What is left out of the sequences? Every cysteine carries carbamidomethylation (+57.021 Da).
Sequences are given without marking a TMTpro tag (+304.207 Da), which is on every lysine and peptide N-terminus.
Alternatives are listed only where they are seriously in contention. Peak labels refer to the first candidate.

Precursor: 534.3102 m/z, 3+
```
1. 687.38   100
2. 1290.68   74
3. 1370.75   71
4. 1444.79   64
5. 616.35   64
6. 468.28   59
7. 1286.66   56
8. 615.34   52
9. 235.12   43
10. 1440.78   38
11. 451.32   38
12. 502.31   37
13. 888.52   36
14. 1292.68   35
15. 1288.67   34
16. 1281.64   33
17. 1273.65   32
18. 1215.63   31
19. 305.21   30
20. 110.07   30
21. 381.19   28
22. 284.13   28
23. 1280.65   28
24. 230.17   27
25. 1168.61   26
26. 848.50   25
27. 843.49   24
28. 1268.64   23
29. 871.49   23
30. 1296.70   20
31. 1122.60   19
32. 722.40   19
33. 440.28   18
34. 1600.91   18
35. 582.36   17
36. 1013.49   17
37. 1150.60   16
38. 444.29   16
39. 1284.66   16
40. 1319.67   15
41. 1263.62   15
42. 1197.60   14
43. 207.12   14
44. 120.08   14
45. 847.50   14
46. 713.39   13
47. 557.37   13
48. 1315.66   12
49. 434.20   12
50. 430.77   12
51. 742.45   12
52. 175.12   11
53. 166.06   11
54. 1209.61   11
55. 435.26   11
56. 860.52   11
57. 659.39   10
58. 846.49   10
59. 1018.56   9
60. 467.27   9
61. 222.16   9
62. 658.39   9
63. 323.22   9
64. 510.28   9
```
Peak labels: y1 451.32, y2 582.36, y3 713.39, b5 888.52, b6(2+) 510.28, b7 1150.60, y7-18 1122.60, b2-17 557.37, b4-17 742.45, b5-17 871.49, a5 860.52, precursor 1600.91, tag ion 305.21
Best hit: RLQGEMMK, probability 90%
Modifications: only the fixed ones
Molecular formula: C56[13C]14H123N15[15N]4O18S2
Calculated monoisotopic mass: 1599.9086 Da
Precursor error: +0.1 ppm
Share of listed intensity explained: 15%
Bond coverage: 3 of 7
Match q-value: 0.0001
Residues the ladder does not order: R1-E5

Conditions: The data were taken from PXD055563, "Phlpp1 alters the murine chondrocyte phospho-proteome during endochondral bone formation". Organism(s): Mus musculus. Recorded for this sample: material: chondrocytes; extract: total protein (unenriched); fraction: 10. Digest: trypsin. MS/MS acquired on Orbitrap Fusion Lumos.